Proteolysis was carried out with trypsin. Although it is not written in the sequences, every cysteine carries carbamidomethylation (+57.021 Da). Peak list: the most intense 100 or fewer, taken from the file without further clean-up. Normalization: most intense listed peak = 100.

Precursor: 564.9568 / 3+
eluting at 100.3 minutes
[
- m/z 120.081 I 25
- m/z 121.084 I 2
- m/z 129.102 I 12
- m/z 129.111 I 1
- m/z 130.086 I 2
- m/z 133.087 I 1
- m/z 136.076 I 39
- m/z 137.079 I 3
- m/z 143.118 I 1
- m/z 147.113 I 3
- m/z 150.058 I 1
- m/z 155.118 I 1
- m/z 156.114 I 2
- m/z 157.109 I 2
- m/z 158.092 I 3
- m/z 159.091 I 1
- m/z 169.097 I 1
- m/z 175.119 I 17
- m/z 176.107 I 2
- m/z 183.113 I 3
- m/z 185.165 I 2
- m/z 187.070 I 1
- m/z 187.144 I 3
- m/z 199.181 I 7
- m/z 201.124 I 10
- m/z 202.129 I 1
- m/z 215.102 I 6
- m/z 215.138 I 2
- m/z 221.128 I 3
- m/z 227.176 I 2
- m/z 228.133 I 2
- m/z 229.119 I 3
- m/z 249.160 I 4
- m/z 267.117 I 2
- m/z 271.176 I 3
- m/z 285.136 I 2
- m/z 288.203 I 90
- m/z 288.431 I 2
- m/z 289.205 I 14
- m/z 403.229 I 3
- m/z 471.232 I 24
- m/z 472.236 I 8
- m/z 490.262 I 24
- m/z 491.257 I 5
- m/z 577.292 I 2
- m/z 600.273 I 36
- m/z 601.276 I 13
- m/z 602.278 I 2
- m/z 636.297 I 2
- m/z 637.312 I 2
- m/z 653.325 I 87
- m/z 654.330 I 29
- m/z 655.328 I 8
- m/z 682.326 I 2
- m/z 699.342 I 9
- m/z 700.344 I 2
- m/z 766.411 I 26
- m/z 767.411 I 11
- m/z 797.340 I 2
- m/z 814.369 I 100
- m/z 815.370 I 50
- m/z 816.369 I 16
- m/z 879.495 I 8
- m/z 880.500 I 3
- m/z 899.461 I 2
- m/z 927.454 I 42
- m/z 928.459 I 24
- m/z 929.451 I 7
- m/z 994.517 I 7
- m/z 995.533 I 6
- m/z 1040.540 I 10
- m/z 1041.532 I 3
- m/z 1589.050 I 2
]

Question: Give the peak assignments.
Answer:
imm. Y 136.076
imm. Y M+1 137.079
y1-H2O 157.109
y1-NH3 158.092
y1 175.119
int(AD) 187.070
int(LI-CO) 199.181
int(EV-CO) 201.124
int(EV-CO) M+1 202.129
int(VD) 215.102
int(LI) 227.176
int(EV) 229.119
y2-NH3 271.176
y2 288.203
y2 M+1 289.205
y3 403.229
b4 471.232
b4 M+1 472.236
y4 490.262
b5 600.273
b5 M+1 601.276
b5 M+2 602.278
y5-NH3 636.297
b11-NH3^2 637.312
y5 653.325
y5 M+1 654.330
y5 M+2 655.328
b6 699.342
b6 M+1 700.344
y6 766.411
y6 M+1 767.411
b7-NH3 797.340
b7 814.369
b7 M+1 815.370
b7 M+2 816.369
y7 879.495
y7 M+1 880.500
a8 899.461
b8 927.454
b8 M+1 928.459
y8 994.517
b9 1040.540

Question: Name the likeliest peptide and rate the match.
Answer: RQADEVDLIYSDLR
Confidence in the match: 99%